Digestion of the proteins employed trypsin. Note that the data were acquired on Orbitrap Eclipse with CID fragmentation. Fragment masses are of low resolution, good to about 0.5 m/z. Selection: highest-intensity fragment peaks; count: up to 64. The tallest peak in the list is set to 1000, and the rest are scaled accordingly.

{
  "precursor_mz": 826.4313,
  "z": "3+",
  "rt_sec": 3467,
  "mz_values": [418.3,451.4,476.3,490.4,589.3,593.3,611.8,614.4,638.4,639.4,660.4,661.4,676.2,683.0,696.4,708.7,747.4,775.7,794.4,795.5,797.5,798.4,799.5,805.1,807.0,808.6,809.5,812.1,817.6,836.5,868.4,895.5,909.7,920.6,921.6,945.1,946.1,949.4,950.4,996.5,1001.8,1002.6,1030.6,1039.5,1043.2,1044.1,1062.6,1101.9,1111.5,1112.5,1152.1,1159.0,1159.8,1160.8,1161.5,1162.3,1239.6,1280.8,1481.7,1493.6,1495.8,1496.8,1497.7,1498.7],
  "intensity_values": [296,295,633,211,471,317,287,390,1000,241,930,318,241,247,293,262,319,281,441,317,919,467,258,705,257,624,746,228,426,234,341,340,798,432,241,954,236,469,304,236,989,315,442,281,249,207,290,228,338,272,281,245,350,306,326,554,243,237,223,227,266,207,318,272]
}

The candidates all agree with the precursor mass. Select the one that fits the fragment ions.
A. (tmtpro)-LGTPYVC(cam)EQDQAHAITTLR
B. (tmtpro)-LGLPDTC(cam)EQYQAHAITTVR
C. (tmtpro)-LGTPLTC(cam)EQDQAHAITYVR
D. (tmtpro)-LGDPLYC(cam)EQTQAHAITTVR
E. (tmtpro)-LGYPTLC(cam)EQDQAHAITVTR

E. Matched b and y ions stand at 6 for A, 15 for B, 5 for C, 14 for D and 20 for E.

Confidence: firm
Assignments: 418.3 [b1+], 476.3 [y4+], 589.3 [y5+], 611.8 [y11-NH3++ or y11-H2O++], 638.4 [b3+], 639.4 [b3+ isotope], 660.4 [y6+], 661.4 [y6+ isotope], 797.5 [y7+], 798.4 [y7+ isotope], 836.5 [b5+], 868.4 [y8+], 909.7 [b13++], 920.6 [y16++], 945.1 [b14++], 949.4 [b6+], 950.4 [b6+ isotope], 996.5 [y9+], 1001.8 [b15++ or y17++], 1030.6 [y18++], 1101.9 [b17++], 1111.5 [y10+], 1112.5 [y10+ isotope], 1152.1 [b18++], 1239.6 [y11+], 1481.7 [b10+]